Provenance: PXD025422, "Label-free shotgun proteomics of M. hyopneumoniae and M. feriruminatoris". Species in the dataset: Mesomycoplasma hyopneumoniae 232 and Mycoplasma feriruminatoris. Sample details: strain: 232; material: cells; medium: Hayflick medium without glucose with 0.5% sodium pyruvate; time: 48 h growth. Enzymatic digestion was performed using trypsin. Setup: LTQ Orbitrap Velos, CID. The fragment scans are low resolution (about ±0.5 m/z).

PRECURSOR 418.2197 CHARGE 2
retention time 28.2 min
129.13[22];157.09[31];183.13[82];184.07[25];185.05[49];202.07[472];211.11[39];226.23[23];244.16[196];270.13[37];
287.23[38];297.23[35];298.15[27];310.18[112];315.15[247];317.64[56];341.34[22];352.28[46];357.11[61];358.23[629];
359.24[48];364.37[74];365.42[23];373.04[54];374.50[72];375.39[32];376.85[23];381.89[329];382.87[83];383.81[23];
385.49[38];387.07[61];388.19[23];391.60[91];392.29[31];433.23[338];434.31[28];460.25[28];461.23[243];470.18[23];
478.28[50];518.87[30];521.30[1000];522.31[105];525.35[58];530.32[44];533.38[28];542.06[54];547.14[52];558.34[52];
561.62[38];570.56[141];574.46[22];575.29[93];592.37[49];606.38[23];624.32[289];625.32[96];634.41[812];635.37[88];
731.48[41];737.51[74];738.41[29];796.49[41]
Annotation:
244.16  y2 +PK
358.23  y3 +N
521.30  y4 +Y
634.41  y5 +L
202.07  b2 +SN
315.15  b3 +L
478.28  b4 +Y
592.37  b5 +N
129.13  y1-H2O
226.23  y2-H2O
731.48  y6-NH3
185.05  b2-NH3
297.23  b3-H2O
460.25  b4-H2O
461.23  b4-NH3
575.29  b5-NH3
287.23  a3
359.24  y3 isotope
522.31  y4 isotope
635.37  y5 isotope
Best match: SNLYNPK (0.99)
Modified residues: none
Elemental formula: C37H58N10O12
Precursor mass error: +1.5 ppm
From protein: LemA family protein (mhp347, Q600V7)
Protein positions: 2-8
Organism: Mesomycoplasma hyopneumoniae